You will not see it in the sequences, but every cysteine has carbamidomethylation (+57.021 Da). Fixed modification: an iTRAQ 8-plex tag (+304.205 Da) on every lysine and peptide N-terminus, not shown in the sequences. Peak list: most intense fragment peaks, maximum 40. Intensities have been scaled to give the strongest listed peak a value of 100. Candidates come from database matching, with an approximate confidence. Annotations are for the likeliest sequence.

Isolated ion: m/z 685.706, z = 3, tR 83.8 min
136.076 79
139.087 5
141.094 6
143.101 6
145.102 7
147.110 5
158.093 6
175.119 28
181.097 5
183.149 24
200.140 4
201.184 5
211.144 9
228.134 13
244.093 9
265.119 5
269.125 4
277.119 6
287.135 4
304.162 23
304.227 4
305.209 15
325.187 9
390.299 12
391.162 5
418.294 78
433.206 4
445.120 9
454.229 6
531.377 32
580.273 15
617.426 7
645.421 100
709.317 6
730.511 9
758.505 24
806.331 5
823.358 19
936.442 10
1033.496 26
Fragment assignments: 136.076 is imm Y, 158.093 is y1-NH3, 175.119 is y1, 183.149 is int. PL-CO, 200.140 is int. LN-CO, 211.144 is int. PL, 228.134 is int. LN, 244.093 is int. NE, 265.119 is int. YT, 277.119 is int. EF, 287.135 is y2-NH3, 304.162 is y2, 305.209 is cleaved tag, 325.187 is int. PLN, 390.299 is a1, 391.162 is int. NEF, 418.294 is b1, 433.206 is y3, 454.229 is int. PLNE, 531.377 is b2, 580.273 is y4, 617.426 is a3, 645.421 is b3, 709.317 is y5, 730.511 is a4, 758.505 is b4, 806.331 is y6-NH3, 823.358 is y6, 936.442 is y7, 1033.496 is y8
ID: ILNLYTPLNEFEER [99%]
Chemical formula: C87[13C]7H147N22[15N]O28
Calculated monoisotopic mass: 2054.0991 Da
Backbone bonds with an ion: 12 of 13
Observed mass: 2054.096 Da

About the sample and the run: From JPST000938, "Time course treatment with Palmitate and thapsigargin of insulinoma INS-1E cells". This one is from Rattus rattus. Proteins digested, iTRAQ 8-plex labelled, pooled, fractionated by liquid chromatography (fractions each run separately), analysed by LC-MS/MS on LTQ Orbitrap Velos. Sample details: material: INS-1E insulinoma cells; strain: INS-1E. The digestion used trypsin. Fragment spectra were generated by HCD and measured on LTQ Orbitrap Velos.